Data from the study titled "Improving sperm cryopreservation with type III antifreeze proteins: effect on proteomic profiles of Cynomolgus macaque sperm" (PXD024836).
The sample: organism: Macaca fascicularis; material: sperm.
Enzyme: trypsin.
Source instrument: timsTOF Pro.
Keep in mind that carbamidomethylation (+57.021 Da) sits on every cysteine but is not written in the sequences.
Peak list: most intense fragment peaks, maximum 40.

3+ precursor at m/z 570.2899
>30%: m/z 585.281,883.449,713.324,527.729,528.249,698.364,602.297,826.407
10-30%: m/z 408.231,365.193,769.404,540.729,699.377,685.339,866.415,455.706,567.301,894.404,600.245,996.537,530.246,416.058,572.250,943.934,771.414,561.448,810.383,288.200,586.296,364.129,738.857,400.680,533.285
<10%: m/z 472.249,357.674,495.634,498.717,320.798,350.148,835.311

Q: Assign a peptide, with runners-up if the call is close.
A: HINYGQLNALCHIR (prob. 99%)

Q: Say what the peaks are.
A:
- 288.200: y2
- 698.364: y5
- 769.404: y6
- 883.449: y7
- 996.537: y8
- 365.193: b3
- 528.249: b4
- 585.281: b5
- 713.324: b6
- 826.407: b7
- 408.231: y3-NH3
- 866.415: y7-NH3

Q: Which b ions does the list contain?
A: b3, b4, b5, b6 and b7.

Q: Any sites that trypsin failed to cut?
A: No missed cleavages.

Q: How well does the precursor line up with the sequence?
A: Theoretical m/z 570.2949; mass error -8.7 ppm.

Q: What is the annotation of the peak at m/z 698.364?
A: At m/z 698.364 the ion is y5, which denotes the last 5 residues (LCHIR), charge 1+.